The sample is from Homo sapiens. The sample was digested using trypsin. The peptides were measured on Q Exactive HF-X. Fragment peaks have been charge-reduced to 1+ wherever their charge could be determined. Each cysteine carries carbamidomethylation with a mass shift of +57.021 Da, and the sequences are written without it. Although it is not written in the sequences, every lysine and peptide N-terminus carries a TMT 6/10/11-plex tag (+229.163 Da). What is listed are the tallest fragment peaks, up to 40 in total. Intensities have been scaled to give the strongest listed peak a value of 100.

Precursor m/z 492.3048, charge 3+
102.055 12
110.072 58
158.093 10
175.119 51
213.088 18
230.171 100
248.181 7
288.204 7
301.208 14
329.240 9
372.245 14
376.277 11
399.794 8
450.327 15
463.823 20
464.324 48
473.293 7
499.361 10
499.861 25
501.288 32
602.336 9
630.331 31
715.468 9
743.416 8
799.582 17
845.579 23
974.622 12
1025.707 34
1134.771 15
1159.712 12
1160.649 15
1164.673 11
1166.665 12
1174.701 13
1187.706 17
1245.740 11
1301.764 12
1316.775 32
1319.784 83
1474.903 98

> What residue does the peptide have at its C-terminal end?
Arginine, written R.

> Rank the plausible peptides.
AAEELSKLR
Probability: 99%

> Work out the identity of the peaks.
immonium E 102.055
y1-NH3 158.093
y1 175.119
intact tag 230.171
y2 288.204
b1 301.208
b2 372.245
a3 473.293
b3 501.288
a4 602.336
b4 630.331
y4-NH3 715.468
b5 743.416
y5 845.579
y6 974.622
a7 1159.712
y8 1174.701
b7 1187.706
precursor 1474.903

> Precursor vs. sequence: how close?
That is an error of +0.3 ppm, since the calculated m/z is 492.3046.

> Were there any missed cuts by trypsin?
Missed cleavages: 1; C-terminal to K7.

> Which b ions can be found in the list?
b1, b2, b3, b4, b5 and b7.

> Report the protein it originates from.
Programmed cell death 6-interacting protein (PDCD6IP, Q8WUM4), residues 42 to 50.